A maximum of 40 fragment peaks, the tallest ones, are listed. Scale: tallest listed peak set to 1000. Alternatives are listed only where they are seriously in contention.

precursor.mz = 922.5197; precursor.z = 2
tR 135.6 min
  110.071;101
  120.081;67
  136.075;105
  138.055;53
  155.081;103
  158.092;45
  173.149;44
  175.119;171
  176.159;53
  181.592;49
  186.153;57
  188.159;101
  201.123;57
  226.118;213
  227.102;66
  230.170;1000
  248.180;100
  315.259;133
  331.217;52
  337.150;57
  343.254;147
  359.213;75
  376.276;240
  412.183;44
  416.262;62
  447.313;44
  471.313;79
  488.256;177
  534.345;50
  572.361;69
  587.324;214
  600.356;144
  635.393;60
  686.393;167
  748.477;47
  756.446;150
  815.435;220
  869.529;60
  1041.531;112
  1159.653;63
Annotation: 175.119 -> y1 +R | 416.262 -> y3 +LQ | 488.256 -> y8++ | 343.254 -> b1 +(+229.16)-L | 471.313 -> b2 +Q | 600.356 -> b3 +E | 756.446 -> b5 +VG | 869.529 -> b6 +I | 158.092 -> y1-NH3 | 315.259 -> a1 | 572.361 -> a3 | 230.170 -> tag ion
Peptide: (+229.16)-LQEVGILSTEELQR
Probability: 99%
Modifications: a TMT 6/10/11-plex tag on the N-terminus | Chemical formula: C77[13C]4H139N20[15N]O27 | Precursor mass error: -0.3 ppm | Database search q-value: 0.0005

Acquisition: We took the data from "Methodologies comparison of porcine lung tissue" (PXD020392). Organism(s): Sus scrofa domesticus. The sample: material: lung tissue; tmt mix: control and hydrogen sulfide inhalation lung samples; fraction: fraction 4. Digestion enzyme: trypsin. The mass spectrometer used was Orbitrap Fusion Lumos, with HCD as the fragmentation method.